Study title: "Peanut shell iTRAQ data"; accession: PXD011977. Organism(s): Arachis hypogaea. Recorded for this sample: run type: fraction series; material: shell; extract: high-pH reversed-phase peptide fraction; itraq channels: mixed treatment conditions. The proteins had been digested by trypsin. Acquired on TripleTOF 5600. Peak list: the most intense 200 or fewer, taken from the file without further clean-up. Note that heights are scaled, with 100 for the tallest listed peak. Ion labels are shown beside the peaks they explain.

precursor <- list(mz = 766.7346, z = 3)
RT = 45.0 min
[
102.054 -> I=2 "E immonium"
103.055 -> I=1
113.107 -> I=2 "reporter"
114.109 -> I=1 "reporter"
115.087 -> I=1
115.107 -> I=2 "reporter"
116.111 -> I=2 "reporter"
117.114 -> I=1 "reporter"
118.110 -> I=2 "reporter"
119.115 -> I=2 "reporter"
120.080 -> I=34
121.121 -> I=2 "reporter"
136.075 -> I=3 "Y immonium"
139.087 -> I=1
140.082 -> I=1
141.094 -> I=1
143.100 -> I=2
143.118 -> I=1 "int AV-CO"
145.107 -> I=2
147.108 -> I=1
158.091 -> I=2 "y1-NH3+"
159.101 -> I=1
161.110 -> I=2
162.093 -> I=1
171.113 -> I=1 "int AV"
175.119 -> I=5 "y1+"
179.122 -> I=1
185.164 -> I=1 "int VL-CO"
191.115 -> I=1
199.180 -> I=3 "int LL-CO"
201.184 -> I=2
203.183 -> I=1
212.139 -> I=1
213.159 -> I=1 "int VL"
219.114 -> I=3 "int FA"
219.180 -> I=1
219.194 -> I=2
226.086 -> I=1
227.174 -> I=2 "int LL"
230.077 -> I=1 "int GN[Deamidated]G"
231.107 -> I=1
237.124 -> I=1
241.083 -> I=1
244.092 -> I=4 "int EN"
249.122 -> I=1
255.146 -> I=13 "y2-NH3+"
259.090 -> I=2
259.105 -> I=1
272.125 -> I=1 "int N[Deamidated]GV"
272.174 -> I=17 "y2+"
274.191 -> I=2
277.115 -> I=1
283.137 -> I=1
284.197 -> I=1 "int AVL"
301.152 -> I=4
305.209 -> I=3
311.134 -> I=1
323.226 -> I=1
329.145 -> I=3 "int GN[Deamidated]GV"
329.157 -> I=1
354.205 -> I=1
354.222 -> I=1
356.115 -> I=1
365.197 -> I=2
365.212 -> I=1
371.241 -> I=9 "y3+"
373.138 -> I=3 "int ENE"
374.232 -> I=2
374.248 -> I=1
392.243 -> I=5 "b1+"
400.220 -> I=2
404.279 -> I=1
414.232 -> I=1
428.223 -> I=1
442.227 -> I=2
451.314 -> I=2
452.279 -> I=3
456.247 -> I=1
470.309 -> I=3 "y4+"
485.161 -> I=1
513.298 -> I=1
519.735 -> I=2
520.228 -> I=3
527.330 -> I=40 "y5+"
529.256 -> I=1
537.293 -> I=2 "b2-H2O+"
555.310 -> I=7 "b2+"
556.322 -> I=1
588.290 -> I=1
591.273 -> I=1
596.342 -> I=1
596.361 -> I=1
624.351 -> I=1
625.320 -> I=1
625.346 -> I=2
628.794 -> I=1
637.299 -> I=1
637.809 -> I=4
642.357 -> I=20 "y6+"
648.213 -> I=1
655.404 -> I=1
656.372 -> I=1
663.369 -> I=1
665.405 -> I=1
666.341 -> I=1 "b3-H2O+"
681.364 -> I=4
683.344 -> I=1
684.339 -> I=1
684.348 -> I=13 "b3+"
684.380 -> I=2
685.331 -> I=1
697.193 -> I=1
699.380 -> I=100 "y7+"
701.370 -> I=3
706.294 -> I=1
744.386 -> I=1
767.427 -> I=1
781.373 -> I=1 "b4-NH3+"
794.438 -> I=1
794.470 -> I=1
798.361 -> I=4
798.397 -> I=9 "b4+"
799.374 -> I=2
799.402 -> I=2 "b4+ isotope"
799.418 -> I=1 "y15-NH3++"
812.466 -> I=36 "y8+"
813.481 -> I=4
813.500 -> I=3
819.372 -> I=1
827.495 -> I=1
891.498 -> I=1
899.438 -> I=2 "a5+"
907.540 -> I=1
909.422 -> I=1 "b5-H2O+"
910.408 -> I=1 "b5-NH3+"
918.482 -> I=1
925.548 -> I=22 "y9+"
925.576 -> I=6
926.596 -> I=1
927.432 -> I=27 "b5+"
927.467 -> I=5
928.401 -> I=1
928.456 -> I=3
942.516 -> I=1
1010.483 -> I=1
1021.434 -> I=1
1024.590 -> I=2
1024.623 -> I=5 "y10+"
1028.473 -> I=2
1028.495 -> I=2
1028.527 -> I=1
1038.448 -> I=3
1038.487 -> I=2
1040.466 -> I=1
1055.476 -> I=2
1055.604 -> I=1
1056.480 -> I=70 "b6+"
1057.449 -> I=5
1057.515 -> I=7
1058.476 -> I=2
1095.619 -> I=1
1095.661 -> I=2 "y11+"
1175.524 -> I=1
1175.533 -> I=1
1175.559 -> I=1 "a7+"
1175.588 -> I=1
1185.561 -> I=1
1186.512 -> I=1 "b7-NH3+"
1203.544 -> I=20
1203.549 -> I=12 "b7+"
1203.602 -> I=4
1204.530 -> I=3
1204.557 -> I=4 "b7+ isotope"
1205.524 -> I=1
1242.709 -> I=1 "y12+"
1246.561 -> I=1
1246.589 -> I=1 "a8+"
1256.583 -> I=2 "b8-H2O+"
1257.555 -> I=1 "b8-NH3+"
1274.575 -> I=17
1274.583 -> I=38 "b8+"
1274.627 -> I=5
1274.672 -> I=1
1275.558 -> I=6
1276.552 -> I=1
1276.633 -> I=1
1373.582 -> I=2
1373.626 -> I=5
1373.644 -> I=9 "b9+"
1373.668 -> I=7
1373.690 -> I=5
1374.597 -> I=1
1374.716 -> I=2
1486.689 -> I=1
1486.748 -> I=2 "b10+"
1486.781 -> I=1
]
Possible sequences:
* [iTRAQ8plex]-SYENEEFAVLLGN[Deamidated]GVVPR (0.99)
Formula: C96[13C]7H160N25[15N]O33
Theoretical neutral mass: 2297.1846 Da
Bond coverage: 17 of 17
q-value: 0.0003
Precursor neutral mass: 2297.182 Da
Residues whose order the peaks leave open: none